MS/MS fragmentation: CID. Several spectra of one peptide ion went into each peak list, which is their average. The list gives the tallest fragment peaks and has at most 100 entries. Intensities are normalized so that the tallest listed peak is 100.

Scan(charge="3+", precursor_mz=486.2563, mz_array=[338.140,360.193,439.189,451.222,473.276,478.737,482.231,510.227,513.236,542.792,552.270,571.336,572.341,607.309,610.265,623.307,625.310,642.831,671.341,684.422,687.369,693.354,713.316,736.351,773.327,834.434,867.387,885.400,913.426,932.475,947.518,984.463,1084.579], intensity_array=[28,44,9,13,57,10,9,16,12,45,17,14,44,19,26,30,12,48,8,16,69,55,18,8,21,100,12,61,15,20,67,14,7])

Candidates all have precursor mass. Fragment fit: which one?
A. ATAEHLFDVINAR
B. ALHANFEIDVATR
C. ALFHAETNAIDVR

A

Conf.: very high
Ion assignments: 338.140 int. AEH; 360.193 y3+; 439.189 int. TAEH; 451.222 int. AEHL; 473.276 y4+; 482.231 a5+; 510.227 b5+; 513.236 int. HLFD; 542.792 y9++; 572.341 y5+; 607.309 y10++; 623.307 b6+; 642.831 y11++; 687.369 y6+; 693.354 y12++; 834.434 y7+; 867.387 b8-H2O+; 885.400 b8+; 947.518 y8+; 984.463 b9+; 1084.579 y9+